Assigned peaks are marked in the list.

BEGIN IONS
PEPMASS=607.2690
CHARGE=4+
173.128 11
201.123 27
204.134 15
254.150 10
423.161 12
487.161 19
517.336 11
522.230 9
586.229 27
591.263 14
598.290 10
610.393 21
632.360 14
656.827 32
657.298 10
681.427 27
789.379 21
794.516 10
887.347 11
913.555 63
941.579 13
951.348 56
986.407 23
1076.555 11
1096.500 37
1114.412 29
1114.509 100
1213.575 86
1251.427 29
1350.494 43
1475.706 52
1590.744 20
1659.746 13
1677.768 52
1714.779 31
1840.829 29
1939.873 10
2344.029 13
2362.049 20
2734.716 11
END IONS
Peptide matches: unknown
Precursor neutral mass: 2425.047 Da

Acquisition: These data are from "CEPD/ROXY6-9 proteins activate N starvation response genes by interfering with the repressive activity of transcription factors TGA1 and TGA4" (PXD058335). The sample comes from Arabidopsis thaliana. The sample: strain: Col-0; material: root; treatment: biotin 150 µM, 1 h; extract: streptavidin pull-down of biotinylated proteins. The proteins had been digested by trypsin. Instrument: Q Exactive HF. Fragment m/z values are singly charged equivalents where a charge could be assigned, and as recorded otherwise.